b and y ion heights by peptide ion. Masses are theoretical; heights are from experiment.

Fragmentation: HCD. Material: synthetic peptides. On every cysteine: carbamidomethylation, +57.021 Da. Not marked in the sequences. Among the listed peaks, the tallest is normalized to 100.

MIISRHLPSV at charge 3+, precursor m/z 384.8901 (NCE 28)
1) 118.0863 = 36 y1
2) 205.1183 = 26 y2
3) 245.1318 = 19 b2
4) 302.1711 = 100 y3
5) 358.2159 = 2 b3
6) 369.7076 = 25 b6(2+)
7) 398.2272 = 6 y7(2+)
8) 415.2551 = 6 y4
9) 426.2496 = 20 b7(2+)
10) 445.2479 = 3 b4
11) 454.7693 = 32 y8(2+)
12) 474.7760 = 5 b8(2+)
13) 511.3113 = 21 y9(2+)
14) 518.2921 = 6 b9(2+)
15) 552.3140 = 1 y5
16) 601.3490 = 14 b5
17) 708.4152 = 3 y6
18) 738.4080 = 45 b6
19) 795.4471 = 31 y7
20) 851.4920 = 18 b7
21) 908.5312 = 7 y8

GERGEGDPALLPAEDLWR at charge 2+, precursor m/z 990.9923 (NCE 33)
1) 175.1190 = 14 y1
2) 187.0713 = 2 b2
3) 343.1725 = 4 b3
4) 361.1983 = 2 y2
5) 474.2823 = 21 y3
6) 529.2365 = 6 b5
7) 589.3093 = 4 y4
8) 701.2849 = 100 b7
9) 886.4418 = 11 y7
10) 897.9603 = 4 y16(2+)
11) 982.4589 = 12 b10
12) 999.5258 = 4 y8
13) 1095.5430 = 4 b11
14) 1112.6099 = 2 y9
15) 1263.6328 = 3 b13
16) 1280.6997 = 65 y11
17) 1507.7023 = 6 b15

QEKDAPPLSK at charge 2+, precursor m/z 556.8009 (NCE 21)
1) 147.1128 = 18 y1
2) 234.1448 = 72 y2
3) 258.1085 = 30 b2
4) 386.2034 = 10 b3
5) 428.2504 = 34 y8(2+)
6) 483.7482 = 18 b9(2+)
7) 492.7717 = 13 y9(2+)
8) 501.2303 = 35 b4
9) 541.3344 = 89 y5
10) 612.3715 = 100 y6
11) 727.3985 = 72 y7
12) 855.4935 = 64 y8
13) 879.4570 = 18 b8

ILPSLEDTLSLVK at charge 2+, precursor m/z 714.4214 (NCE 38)
1) 147.1128 = 98 y1
2) 227.1754 = 61 b2
3) 246.1812 = 92 y2
4) 324.2282 = 4 b3
5) 359.2653 = 39 y3
6) 411.2602 = 4 b4
7) 446.2973 = 72 y4
8) 559.3813 = 31 y5
9) 601.3373 = 52 y11(2+)
10) 660.4291 = 45 y6
11) 775.4560 = 56 y7
12) 904.4986 = 72 y8
13) 1017.5826 = 56 y9
14) 1104.6146 = 100 y10
15) 1201.6675 = 50 y11